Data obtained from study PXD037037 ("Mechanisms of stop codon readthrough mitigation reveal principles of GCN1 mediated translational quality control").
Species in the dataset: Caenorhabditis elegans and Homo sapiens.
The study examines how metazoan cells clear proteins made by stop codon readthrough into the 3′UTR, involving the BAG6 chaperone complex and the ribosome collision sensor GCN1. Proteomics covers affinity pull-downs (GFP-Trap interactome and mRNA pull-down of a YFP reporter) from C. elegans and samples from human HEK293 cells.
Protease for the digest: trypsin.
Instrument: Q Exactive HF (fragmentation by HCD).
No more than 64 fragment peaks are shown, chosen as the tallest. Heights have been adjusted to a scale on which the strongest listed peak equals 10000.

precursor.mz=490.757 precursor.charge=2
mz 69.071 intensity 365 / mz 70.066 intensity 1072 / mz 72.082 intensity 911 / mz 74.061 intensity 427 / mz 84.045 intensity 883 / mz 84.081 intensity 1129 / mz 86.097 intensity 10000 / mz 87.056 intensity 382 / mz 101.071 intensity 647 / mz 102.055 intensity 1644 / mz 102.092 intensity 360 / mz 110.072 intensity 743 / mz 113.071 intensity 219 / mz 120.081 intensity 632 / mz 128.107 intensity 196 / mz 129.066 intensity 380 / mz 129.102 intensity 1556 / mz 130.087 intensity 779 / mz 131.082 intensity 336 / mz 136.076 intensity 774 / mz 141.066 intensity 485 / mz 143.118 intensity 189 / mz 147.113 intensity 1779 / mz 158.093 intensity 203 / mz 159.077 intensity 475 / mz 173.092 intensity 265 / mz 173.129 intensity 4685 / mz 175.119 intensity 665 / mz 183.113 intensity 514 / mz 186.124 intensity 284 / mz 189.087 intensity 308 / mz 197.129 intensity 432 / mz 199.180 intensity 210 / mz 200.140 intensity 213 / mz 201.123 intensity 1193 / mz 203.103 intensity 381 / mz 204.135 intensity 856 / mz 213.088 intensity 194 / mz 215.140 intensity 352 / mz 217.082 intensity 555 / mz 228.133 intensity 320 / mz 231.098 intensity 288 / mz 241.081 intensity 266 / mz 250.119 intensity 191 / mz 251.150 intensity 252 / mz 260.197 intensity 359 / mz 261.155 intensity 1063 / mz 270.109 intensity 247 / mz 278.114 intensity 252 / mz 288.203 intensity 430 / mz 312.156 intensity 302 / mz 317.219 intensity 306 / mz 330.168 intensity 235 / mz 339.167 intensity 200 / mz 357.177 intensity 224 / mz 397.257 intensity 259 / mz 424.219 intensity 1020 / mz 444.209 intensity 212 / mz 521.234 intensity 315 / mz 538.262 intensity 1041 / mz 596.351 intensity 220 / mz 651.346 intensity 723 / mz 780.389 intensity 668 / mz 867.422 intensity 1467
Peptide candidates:
#1 ISEINYGGK 0.99
Modified residues: none
Formula: C43H69N11O15
Monoisotopic mass: 979.4975 Da
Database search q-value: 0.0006
Source protein: Ubiquitin fusion degradation protein 1 homolog (ufd-1, Q19584)
Organism: Caenorhabditis elegans
Order not shown by the fragments: none
Ion assignments: 84.045 -> immonium E-H2O | 84.081 -> immonium K-NH3 | 86.097 -> immonium L/I | 87.056 -> immonium N | 102.055 -> immonium E | 129.102 -> y_1-H2O | 130.087 -> y_1-NH3 | 136.076 -> immonium Y | 147.113 -> y_1 | 173.129 -> a_2 | 183.113 -> b_2-H2O | 186.124 -> y_2-H2O | 189.087 -> int. SE-CO | 200.140 -> int. IN-CO | 201.123 -> b_2 | 204.135 -> y_2 | 217.082 -> int. SE | 228.133 -> int. IN | 250.119 -> int. NY-CO | 261.155 -> y_3 | 278.114 -> int. NY | 312.156 -> b_3-H2O | 330.168 -> b_3 | 339.167 -> int. EIN-H2O | 357.177 -> int. EIN | 424.219 -> y_4 | 444.209 -> int. SEIN | 521.234 -> y_5-NH3 | 538.262 -> y_5 | 651.346 -> y_6 | 780.389 -> y_7 | 867.422 -> y_8